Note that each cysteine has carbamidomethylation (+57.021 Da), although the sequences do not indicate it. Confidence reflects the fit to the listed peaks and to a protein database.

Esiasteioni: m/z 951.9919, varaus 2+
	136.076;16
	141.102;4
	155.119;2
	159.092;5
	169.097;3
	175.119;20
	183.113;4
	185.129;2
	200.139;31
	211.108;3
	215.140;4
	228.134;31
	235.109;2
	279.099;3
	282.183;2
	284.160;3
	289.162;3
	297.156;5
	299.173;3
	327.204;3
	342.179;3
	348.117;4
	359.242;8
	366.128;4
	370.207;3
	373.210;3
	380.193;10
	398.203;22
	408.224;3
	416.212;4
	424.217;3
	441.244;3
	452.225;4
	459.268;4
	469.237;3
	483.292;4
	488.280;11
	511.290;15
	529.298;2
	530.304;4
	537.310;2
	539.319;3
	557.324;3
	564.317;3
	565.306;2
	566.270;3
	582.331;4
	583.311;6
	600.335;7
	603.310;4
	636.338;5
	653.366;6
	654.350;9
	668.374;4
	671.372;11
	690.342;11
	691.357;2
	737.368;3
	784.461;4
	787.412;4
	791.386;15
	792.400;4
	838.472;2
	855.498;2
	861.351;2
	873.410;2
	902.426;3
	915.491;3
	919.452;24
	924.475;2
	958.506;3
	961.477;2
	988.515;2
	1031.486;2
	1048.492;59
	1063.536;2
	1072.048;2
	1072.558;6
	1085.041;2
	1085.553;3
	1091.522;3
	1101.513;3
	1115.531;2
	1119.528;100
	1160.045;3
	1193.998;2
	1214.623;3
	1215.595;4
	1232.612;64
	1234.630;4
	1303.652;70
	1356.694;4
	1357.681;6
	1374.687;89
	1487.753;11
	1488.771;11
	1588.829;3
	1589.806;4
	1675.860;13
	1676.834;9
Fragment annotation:
mz,ion
175.119,y1
185.129,int. IA
200.139,a2
211.108,b2-NH3
215.140,int. TI
228.134,b2
297.156,b3-H2O
327.204,int. AALA
359.242,y3
373.210,int. STIA
398.203,b4-H2O
416.212,b4
488.280,y4
511.290,b5-H2O
529.298,b5
582.331,b6-H2O
583.311,b6-NH3
600.335,b6
603.310,y5
653.366,b7-H2O
654.350,b7-NH3
671.372,b7
690.342,y6
784.461,b8
791.386,y7
838.472,b9-NH3
855.498,b9
902.426,y8-NH3
919.452,y8
1048.492,y9
1101.513,y10-H2O
1119.528,y10
1215.595,y11-NH3
1232.612,y11
1303.652,y12
1374.687,y13
1588.829,y15
1675.860,y16
Interpretation: NISTIAALAEQTSDEALR 99%
Modified residues: none | Elemental formula: C79H135N23O31 | Calculated monoisotopic mass: 1901.9694 Da | Backbone bonds with an ion: 15 of 17 | Protein match: Methyl-accepting chemotaxis protein Aer (aer, Q9I3F6)

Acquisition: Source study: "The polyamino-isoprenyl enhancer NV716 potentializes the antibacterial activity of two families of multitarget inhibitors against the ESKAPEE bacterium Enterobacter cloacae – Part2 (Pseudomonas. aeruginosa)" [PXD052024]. organism=Pseudomonas aeruginosa BWHPSA046. Conditions of this sample: strain: PAO1; material: total cell lysate; extract: streptavidin enrichment of desthiobiotin-clicked proteins. The digesting enzyme was trypsin. Mass spectrometer: Q Exactive Plus. Processing: isotope clusters collapsed and converted to charge 1; other peaks left as measured.